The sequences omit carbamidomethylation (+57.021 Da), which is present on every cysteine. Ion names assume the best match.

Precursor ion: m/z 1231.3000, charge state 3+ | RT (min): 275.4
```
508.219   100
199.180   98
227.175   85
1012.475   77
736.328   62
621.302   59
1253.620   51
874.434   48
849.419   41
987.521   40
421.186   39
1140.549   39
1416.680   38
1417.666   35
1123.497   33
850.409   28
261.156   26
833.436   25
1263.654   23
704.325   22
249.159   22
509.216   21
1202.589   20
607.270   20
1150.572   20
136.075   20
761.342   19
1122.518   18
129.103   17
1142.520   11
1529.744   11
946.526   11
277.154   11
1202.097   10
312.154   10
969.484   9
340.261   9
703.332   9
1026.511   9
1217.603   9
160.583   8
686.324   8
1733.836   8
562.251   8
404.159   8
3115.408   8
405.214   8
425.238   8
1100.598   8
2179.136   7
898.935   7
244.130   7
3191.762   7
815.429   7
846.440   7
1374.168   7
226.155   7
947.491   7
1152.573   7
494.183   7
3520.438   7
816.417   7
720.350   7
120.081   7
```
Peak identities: imm(F) = 120.081; y1-H2O = 129.103; imm(Y) = 136.075; a2 = 199.180; internal PK = 226.155; b2 = 227.175; y2-NH3 = 244.130; internal YL-CO = 249.159; y2 = 261.156; internal YL = 277.154; b3 = 340.261; y3-NH3 = 404.159; internal YLQ = 405.214; y3 = 421.186; y4 = 508.219; y9-NH3²⁺ = 562.251; y5 = 621.302; internal PKDSFE = 704.325; y6 = 736.328; b14²⁺ = 815.429; b7-NH3 = 816.417; b7 = 833.436; y7 = 849.419; b8 = 946.526; y8 = 1012.475; y9-H2O = 1122.518; y9-NH3 = 1123.497; y9 = 1140.549; y20²⁺ = 1202.097; y20²⁺ isotope = 1202.589; y10 = 1253.620; y11 = 1416.680; y12 = 1529.744
Match: LILSENYLTELPKDSFEGLLYLQYLDLSCNK (near certain, 99%)
Mods: only the fixed ones | Elemental formula: C169H263N37O53S | Mass error: +1.1 ppm | Share of listed intensity explained: 70% | Bonds covered: 17 of 30 | Organism: Homo sapiens | Observed mass: 3690.878 Da | Order not shown by the fragments: S4-Y7, T9-L11, P12-D14, S15-L19, N30-K31

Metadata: The sample was obtained from Homo sapiens. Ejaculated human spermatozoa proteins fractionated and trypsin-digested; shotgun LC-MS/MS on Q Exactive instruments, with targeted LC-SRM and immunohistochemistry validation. Sample conditions: material: ejaculated spermatozoa. The enzyme used for digestion was trypsin. Tandem mass spectra were obtained by HCD.